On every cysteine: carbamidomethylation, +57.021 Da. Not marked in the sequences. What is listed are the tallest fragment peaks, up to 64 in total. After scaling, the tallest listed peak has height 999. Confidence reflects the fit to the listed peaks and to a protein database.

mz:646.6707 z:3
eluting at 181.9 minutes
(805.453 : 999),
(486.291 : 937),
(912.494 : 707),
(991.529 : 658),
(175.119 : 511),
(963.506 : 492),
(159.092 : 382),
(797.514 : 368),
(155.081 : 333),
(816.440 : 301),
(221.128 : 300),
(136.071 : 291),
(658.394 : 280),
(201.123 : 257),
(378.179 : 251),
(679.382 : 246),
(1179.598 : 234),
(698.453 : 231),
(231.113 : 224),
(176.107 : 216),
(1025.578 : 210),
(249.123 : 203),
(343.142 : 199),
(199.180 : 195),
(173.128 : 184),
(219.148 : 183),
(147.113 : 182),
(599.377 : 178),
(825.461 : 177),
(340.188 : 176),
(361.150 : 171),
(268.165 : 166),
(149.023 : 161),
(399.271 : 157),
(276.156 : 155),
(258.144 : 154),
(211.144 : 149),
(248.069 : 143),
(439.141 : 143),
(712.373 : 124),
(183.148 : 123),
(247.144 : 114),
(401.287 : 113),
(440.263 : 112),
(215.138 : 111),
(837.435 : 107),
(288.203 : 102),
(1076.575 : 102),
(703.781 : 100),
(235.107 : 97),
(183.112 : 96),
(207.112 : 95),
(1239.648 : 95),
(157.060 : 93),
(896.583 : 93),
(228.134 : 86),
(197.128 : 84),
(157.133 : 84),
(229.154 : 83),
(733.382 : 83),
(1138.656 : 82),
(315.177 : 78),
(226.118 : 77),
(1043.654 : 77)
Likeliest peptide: CSLIAGPYLFHYLLDR (0.99)
Elemental formula: C91H136N22O23S | Calculated monoisotopic mass: 1936.9869 Da | Mass error: +1.7 ppm | Share of listed intensity explained: 18% | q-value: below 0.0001 | Measured neutral mass: 1936.990 Da | Residues whose order the peaks leave open: C1-S2, I4-P7, Y12-D15
Annotation: y1 = 175.119, b2 = 248.069, y5++ = 340.188, b3-H2O = 343.142, b3 = 361.150, y5 = 679.382, y6 = 816.440, y7 = 963.506, y8 = 1076.575, y9 = 1239.648
Another precursor seems to contribute: FTFVVVLPLEK [z=2] - y1 = 147.113, b2 = 249.123, y2 = 276.156, y4 = 486.291, y5 = 599.377, y7 = 797.514, y8 = 896.583

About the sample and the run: The material is from Schistosoma mansoni. Sample details: material: male head; time: adult, 45 days after mouse infection; sex: male. Proteins were cut into peptides with trypsin.